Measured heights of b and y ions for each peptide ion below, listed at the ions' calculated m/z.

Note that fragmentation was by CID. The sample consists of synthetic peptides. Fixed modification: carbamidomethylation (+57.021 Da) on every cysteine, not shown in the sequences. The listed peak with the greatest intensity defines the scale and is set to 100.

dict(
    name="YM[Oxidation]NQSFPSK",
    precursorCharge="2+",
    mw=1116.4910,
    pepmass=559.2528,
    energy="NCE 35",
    MZ=[807.40, 787.31, 331.20, 311.11, 478.27, 553.21, 477.72, 693.36, 565.30, 640.24, 425.15, 954.43, 234.14, 971.39, 884.36, 347.18, 404.20],
    intensity=[100.0, 42.9, 41.3, 27.0, 19.8, 19.8, 14.2, 9.0, 7.9, 6.5, 6.4, 3.5, 2.1, 2.1, 1.6, 1.5, 1.2],
    ion=["y7", "b6", "y3", "b2", "y4", "b4", "y8++", "y6", "y5", "b5", "b3", "y8", "y2", "b8", "b7", "y6++", "y7++"]
)

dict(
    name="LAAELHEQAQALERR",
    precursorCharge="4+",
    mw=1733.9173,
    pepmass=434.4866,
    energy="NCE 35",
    MZ=[517.61, 541.29, 450.91, 185.13, 493.93, 550.79, 619.32, 675.87, 166.11, 413.22, 385.21, 486.27, 740.39, 422.24, 256.17, 318.18, 581.80, 382.70, 520.94, 322.70, 175.12, 702.86, 386.72, 482.25, 635.35, 460.26, 546.28, 331.22, 446.73, 638.34, 367.53, 498.29, 573.35, 644.38, 215.47, 287.18, 780.91, 1091.55, 258.15, 764.39, 230.63, 324.52, 963.49, 772.44, 775.91, 892.45, 1162.59, 154.09],
    intensity=[100.0, 43.3, 8.0, 4.9, 2.6, 1.8, 1.5, 1.2, 0.9, 0.9, 0.6, 0.5, 0.4, 0.4, 0.3, 0.3, 0.2, 0.2, 0.2, 0.1, 0.1, 0.1, 0.1, 0.1, 0.1, 0.1, 0.1, 0.1, 0.1, 0.1, 0.1, 0.1, 0.1, 0.1, 0.1, 0.1, 0.1, 0.1, 0.1, 0.1, 0.1, 0.1, 0.1, 0.1, 0.1, 0.1, 0.1, 0.1],
    ion=["y13+++", "y14+++", "y11+++", "b2", "y12+++", "y9++", "y10++", "y11++", "y2++", "y10+++", "b4", "y8++", "y12++", "y7++", "b3", "b6++", "b11++", "b7++", "b14+++", "y5++", "y1", "b13++", "y6++", "b9++", "b6", "y3", "b10++", "y2", "b8++", "b12++", "y9+++", "b5", "y4", "y5", "y5+++", "y4++", "b14++", "b10", "y6+++", "b7", "y3++", "y8+++", "b9", "y6", "y13++", "b8", "b11", "y3+++"]
)

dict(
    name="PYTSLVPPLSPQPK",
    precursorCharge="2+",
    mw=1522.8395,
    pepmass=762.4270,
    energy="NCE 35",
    MZ=[863.50, 661.36, 962.57, 562.29, 556.31, 968.55, 362.17, 1263.73, 1162.68, 1075.65, 1055.58, 469.28, 1280.69, 449.20, 261.12, 244.17, 432.25, 632.37, 372.22, 669.39, 1377.74, 713.90, 855.46, 766.45, 1426.79, 581.85, 1152.63, 538.33],
    intensity=[100.0, 59.6, 17.6, 10.8, 3.5, 3.3, 3.1, 2.1, 2.0, 1.4, 1.3, 1.2, 1.0, 0.9, 0.8, 0.4, 0.4, 0.3, 0.1, 0.1, 0.1, 0.1, 0.1, 0.1, 0.1, 0.1, 0.1, 0.1],
    ion=["y8", "b6", "y9", "b5", "y5", "b9", "b3", "y12", "y11", "y10", "b10", "y4", "b12", "b4", "b2", "y2", "y8++", "y12++", "y3", "y6", "b13", "y13++", "b8", "y7", "y13", "y11++", "b11", "y10++"]
)

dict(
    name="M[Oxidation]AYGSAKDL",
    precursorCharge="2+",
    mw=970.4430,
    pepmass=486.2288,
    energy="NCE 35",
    MZ=[590.31, 420.68, 753.38, 382.14, 219.08, 247.13, 725.33, 840.36, 446.26, 533.29, 375.22, 597.23, 377.19, 412.71, 439.16, 824.41, 363.17, 526.20],
    intensity=[100.0, 73.2, 72.0, 54.2, 41.5, 28.7, 28.0, 21.5, 18.1, 14.6, 13.0, 10.8, 9.6, 9.2, 6.1, 5.7, 4.7, 2.8],
    ion=["y6", "b8++", "y7", "b3", "b2", "y2", "b7", "b8", "y4", "y5", "y3", "b6", "y7++", "y8++", "b4", "y8", "b7++", "b5"]
)

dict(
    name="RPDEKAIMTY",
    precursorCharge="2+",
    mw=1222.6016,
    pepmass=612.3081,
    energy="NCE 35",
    MZ=[810.45, 941.49, 521.77, 283.13, 369.19, 855.43, 471.25, 414.17, 498.23, 254.16, 697.36, 970.46, 626.33, 726.39, 182.08, 527.25, 598.29, 405.73, 1067.51, 1042.54, 534.26, 428.22, 313.67, 485.73, 349.19],
    intensity=[100.0, 85.2, 63.1, 53.2, 49.9, 35.3, 33.1, 26.2, 26.1, 24.9, 20.2, 17.1, 15.4, 7.0, 6.7, 6.1, 5.0, 4.9, 4.7, 3.1, 2.6, 2.0, 1.7, 1.6, 0.9],
    ion=["b7", "b8", "b9++", "y2", "b3", "y7", "b8++", "y3", "b4", "b2", "b6", "y8", "b5", "y6", "y1", "y4", "y5", "b7++", "y9", "b9", "y9++", "y7++", "b5++", "y8++", "b6++"]
)

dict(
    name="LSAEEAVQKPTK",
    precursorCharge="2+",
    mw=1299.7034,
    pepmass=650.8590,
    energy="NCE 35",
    MZ=[550.80, 594.32, 771.47, 700.35, 700.44, 601.28, 601.37, 900.51, 345.21, 473.31, 1154.61, 828.41, 1029.56, 515.28, 1100.59, 577.81, 956.50, 401.20, 530.25, 201.12, 450.76, 1053.56, 248.16, 272.16, 1187.63, 478.76, 386.24, 527.28],
    intensity=[100.0, 93.8, 69.8, 68.1, 68.1, 66.3, 66.3, 56.5, 54.2, 41.9, 23.3, 22.6, 17.3, 17.2, 17.0, 15.9, 12.3, 8.8, 8.3, 7.2, 7.0, 4.9, 4.1, 3.6, 2.4, 1.5, 0.9, 0.8],
    ion=["y10++", "y11++", "y7", "b7", "y6", "b6", "y5", "y8", "y3", "y4", "b11", "b8", "y9", "y9++", "y10", "b11++", "b9", "b4", "b5", "b2", "y8++", "b10", "y2", "b3", "y11", "b9++", "y7++", "b10++"]
)

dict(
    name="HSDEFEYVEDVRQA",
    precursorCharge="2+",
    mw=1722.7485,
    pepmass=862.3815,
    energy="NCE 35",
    MZ=[473.28, 817.86, 1251.48, 745.28, 979.48, 717.35, 753.83, 1108.53, 1007.41, 816.42, 588.31, 1499.66, 1384.64, 469.17, 1255.60, 908.34, 626.24, 1586.70, 1136.45, 1350.55, 616.24, 340.13, 374.21, 750.34, 628.30, 793.85, 504.21, 1506.65, 490.25],
    intensity=[100.0, 86.8, 67.3, 47.2, 46.9, 38.7, 37.3, 37.1, 34.9, 34.1, 31.1, 21.4, 19.0, 18.3, 17.4, 16.3, 16.3, 13.7, 13.5, 12.5, 11.9, 10.6, 7.9, 7.8, 6.6, 5.5, 4.1, 4.0, 2.5],
    ion=["y4", "b13++", "b10", "b6", "y8", "y6", "b12++", "y9", "b8", "y7", "y5", "y12", "y11", "b4", "y10", "b7", "b10++", "y13", "b9", "b11", "b5", "b3", "y3", "y12++", "y10++", "y13++", "b8++", "b12", "y8++"]
)

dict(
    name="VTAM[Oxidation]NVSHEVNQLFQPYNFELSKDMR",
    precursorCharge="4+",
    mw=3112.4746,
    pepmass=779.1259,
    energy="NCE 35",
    MZ=[837.90, 700.34, 720.35, 764.37, 971.79, 663.81, 894.44, 1015.49, 958.47, 857.91, 1084.51, 306.16, 1005.48, 677.33, 753.37, 899.10, 828.07, 985.44, 793.89, 936.78, 599.78, 749.40, 948.11, 493.22, 980.46, 632.31, 542.76, 710.35, 719.34, 1198.55, 856.40, 987.97, 570.28, 906.44, 1025.51, 549.28, 639.32, 651.81, 636.31, 1065.03, 533.24, 467.23, 1399.67, 898.44, 596.63, 1139.55, 799.05, 1326.61, 513.26, 1118.53, 421.19, 272.16, 439.72, 878.44, 375.20, 1586.76, 428.70, 1129.55, 1239.59, 434.88, 1241.59, 1439.69, 419.20, 342.51, 1348.15, 1302.61, 293.48, 380.52, 275.14, 1507.71, 1527.73, 1404.67, 1421.67, 1714.82, 1811.87],
    intensity=[100.0, 52.4, 37.0, 36.7, 29.5, 24.6, 22.3, 16.5, 13.4, 10.2, 8.9, 8.3, 7.8, 7.4, 7.1, 6.6, 6.4, 6.2, 6.1, 5.6, 5.3, 4.8, 4.6, 4.5, 4.3, 3.9, 3.8, 3.7, 3.5, 3.2, 3.1, 3.0, 3.0, 3.0, 2.8, 2.6, 2.6, 2.5, 2.5, 2.4, 2.0, 1.9, 1.8, 1.6, 1.6, 1.4, 1.3, 1.3, 1.3, 1.3, 1.1, 1.0, 0.9, 0.9, 0.9, 0.8, 0.8, 0.8, 0.7, 0.7, 0.7, 0.7, 0.6, 0.5, 0.4, 0.4, 0.4, 0.4, 0.3, 0.2, 0.2, 0.2, 0.1, 0.1, 0.1],
    ion=["y13++", "y11++", "b13++", "y12++", "y24+++", "b12++", "y14++", "y16++", "y15++", "b15++", "b10", "y2", "y25+++", "y16+++", "y18+++", "y22+++", "y20+++", "b9", "b14++", "b24+++", "b11++", "y6", "y23+++", "b9++", "b25+++", "b6", "b10++", "y17+++", "b7", "b11", "b8", "b17++", "y9++", "b16++", "y8", "y4", "y15+++", "y10++", "y5", "y17++", "b5", "y11+++", "y11", "b23+++", "y14+++", "y9", "y19+++", "b12", "y8++", "b19++", "y3", "b3", "y7++", "y7", "y6++", "b14", "b8++", "y18++", "b21++", "y10+++", "y20++", "b13", "b4", "y8+++", "y22++", "y10", "y7+++", "y9+++", "y4++", "y25++", "y12", "b24++", "y23++", "b15", "b16"]
)

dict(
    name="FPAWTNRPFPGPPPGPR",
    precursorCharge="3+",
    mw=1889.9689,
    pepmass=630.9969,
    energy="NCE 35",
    MZ=[387.72, 774.43, 644.85, 310.68, 245.13, 620.35, 873.44, 677.37, 316.17, 523.30, 502.24, 1117.56, 437.22, 587.83, 426.25, 1018.55, 485.75, 603.29, 607.81, 970.49, 262.15, 1271.63, 684.85, 733.37, 921.49, 717.34, 213.63, 329.19, 461.25, 272.17, 339.19, 858.94, 1214.61, 1174.65],
    intensity=[100.0, 99.8, 62.4, 59.7, 58.0, 51.1, 45.2, 42.5, 41.7, 40.6, 38.5, 30.2, 28.2, 27.6, 23.0, 22.9, 21.6, 17.5, 17.4, 13.8, 9.6, 7.7, 5.9, 4.8, 4.6, 4.3, 3.1, 2.4, 2.2, 1.9, 1.7, 1.2, 0.2, 0.1],
    ion=["y8++", "y8", "y12++", "y6++", "b2", "y6", "b7", "y7", "b3", "y5", "b4", "b9", "b7++", "y11++", "y4", "y10", "b8++", "b5", "b10++", "b8", "y5++", "b11", "b12++", "b13++", "y9", "b6", "y4++", "y3", "y9++", "y2", "y7++", "b16++", "b10", "y11"]
)

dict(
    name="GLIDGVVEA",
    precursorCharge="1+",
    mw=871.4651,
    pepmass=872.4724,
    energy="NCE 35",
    MZ=[783.42, 654.38, 555.31, 589.28, 702.37, 399.22, 474.26, 456.25, 318.17, 284.20, 417.23, 815.45],
    intensity=[100.0, 87.8, 64.1, 9.0, 6.1, 5.9, 3.3, 2.1, 2.0, 0.8, 0.6, 0.2],
    ion=["b8", "b7", "b6", "y6", "y7", "b4", "y5", "b5", "y3", "b3", "y4", "y8"]
)